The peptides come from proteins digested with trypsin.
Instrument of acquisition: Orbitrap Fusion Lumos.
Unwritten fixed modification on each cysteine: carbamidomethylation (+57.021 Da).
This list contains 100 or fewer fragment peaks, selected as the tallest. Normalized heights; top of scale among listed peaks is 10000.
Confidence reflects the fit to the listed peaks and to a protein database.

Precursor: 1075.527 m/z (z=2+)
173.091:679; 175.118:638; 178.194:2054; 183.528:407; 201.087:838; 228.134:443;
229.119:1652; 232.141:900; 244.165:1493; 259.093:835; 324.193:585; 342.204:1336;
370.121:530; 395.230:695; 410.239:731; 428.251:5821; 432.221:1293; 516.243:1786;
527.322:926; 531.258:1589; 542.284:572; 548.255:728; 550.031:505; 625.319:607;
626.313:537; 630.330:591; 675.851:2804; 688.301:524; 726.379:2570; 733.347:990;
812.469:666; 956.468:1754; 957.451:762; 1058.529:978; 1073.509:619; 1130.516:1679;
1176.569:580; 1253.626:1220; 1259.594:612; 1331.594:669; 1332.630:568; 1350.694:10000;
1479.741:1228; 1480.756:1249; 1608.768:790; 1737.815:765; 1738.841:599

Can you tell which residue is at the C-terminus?
Arginine, symbol R.

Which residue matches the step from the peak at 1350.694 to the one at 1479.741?
The gap amounts to 129.047; the matching residue is glutamate (E) at residue mass 129.043.

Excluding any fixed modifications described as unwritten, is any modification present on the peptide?
Yes, the peptide carries deamidation on N18.

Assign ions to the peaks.
175.118 y1 | 516.243 y4 | 726.379 y6 | 956.468 y8 | 1350.694 y12 | 675.851 y12++ | 1479.741 y13 | 1608.768 y14 | 1737.815 y15 | 229.119 b2 | 342.204 b3 | 542.284 b5 | 324.193 b3-H2O | 395.230 b4-H2O | 1176.569 b11-H2O | 173.091 int. AE-CO | 201.087 int. AE | 259.093 int. EE | 625.319 int. PPTVTE | 1480.756 y13 isotope

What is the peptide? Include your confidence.
EVIAEEEPPTVTEPLPEN[+0.9840]R, probability 0.95